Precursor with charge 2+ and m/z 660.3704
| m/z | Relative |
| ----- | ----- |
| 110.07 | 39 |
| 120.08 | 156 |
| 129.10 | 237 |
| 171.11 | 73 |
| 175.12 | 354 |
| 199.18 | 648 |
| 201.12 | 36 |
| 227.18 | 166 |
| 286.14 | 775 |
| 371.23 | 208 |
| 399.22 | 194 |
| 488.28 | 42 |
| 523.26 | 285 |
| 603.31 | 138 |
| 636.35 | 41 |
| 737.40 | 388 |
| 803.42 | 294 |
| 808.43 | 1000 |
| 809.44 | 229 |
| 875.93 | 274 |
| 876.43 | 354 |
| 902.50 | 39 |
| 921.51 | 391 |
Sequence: LGDLLATLGQYR
Reliability: very strong, 99%
Mods: none | Molecular formula: C59H98N16O18 | Calculated mass: 1318.7245 Da | Error: +1.3 ppm | Intensity explained: 71% | Bond coverage: 8 of 11 | Organism: Pseudomonas putida | Observed mass: 1318.726 Da | Residues whose order the peaks leave open: L1-G2, G9-Y11
Peak annotations: 808.43 y7, 286.14 b3, 199.18 internal LL-CO, 921.51 y8, 737.40 y6, 175.12 y1, 523.26 y4, 371.23 a4, 399.22 b4, 227.18 internal LL, 171.11 b2, 636.35 y5

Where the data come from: Species sampled: Pseudomonas putida KT2440. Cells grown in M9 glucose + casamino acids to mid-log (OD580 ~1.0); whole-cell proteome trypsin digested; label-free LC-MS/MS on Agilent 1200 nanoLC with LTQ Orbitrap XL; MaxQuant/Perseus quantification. The sample: strain: PaW85 (KT2440 isogenic); material: whole cells; genotype: truA deletion; medium: M9 glucose + casamino acids; time: mid-log phase. The enzyme used for digestion was trypsin. Spectra from LTQ Orbitrap XL.